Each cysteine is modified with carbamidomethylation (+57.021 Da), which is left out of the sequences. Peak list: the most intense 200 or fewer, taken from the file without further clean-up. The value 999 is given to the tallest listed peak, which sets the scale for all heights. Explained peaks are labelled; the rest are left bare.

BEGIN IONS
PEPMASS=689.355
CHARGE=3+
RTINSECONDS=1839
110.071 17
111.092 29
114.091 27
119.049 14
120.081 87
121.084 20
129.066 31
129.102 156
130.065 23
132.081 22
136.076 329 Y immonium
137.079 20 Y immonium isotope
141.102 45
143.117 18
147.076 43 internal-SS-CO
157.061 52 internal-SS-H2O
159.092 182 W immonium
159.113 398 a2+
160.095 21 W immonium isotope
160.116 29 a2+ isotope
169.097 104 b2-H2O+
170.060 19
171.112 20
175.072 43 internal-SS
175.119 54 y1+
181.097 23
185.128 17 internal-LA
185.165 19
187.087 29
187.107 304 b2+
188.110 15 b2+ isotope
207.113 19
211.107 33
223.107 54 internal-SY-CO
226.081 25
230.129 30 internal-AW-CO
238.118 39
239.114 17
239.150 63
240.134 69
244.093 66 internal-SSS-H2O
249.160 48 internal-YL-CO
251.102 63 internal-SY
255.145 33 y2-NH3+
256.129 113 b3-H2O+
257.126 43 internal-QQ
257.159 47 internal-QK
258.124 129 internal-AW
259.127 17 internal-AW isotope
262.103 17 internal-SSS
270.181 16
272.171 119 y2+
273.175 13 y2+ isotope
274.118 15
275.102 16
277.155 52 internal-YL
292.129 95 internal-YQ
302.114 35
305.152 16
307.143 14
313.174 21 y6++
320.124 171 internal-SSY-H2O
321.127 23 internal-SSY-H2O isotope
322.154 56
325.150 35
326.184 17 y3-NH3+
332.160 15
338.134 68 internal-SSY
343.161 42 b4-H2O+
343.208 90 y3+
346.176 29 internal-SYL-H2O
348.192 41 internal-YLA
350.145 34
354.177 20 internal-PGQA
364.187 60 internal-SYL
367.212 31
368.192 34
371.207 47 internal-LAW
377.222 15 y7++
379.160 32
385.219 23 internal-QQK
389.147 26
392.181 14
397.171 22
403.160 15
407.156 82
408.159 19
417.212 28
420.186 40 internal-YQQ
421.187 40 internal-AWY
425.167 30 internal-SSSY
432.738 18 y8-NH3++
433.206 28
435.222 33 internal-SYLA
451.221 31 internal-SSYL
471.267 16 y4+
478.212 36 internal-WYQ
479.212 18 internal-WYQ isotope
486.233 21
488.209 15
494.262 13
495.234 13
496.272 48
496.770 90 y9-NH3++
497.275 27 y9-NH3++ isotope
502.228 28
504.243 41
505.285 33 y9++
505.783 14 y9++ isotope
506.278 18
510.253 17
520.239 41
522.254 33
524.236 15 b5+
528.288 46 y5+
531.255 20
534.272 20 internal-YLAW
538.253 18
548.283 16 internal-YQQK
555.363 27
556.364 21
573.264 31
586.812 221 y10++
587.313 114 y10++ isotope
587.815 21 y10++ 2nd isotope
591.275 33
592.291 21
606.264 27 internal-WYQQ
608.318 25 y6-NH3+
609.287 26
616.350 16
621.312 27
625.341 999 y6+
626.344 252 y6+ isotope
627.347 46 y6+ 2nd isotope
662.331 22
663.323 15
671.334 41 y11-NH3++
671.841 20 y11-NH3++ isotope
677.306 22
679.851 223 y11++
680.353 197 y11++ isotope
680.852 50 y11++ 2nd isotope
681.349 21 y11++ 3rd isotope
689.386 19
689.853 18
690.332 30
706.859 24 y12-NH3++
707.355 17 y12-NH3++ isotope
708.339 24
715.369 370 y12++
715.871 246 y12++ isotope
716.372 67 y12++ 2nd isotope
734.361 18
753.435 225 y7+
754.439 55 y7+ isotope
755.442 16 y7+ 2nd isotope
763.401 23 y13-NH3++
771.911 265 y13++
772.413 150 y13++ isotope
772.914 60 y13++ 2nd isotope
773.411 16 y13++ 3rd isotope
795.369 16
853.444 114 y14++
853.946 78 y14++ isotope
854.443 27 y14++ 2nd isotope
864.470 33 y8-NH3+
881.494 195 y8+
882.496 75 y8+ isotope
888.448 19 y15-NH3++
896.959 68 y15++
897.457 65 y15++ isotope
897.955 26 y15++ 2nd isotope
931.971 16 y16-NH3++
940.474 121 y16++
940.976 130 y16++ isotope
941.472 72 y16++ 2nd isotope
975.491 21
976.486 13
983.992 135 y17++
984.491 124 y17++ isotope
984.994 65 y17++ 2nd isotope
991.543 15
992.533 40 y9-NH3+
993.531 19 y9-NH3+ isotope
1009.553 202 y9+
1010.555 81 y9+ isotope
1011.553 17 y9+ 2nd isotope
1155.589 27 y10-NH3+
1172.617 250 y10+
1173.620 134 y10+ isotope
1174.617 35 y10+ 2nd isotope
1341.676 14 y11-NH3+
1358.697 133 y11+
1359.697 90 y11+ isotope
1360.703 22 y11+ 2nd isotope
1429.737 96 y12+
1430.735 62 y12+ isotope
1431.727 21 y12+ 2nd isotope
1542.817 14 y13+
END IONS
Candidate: VSSSYLAWYQQKPGQAPR (0.99)
PTMs: none
Formula: C94H140N26O27
Share of listed intensity explained: 82%
Backbone bonds with an ion: 17 of 17

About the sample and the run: Taxonomy: Homo sapiens. Sample details: material: urine; clinical group: healthy; extract: protein fraction (ultrafiltration retentate, digested); fraction: fraction 6; method: LC-MS/MS, Q Exactive. MS/MS fragmentation: HCD.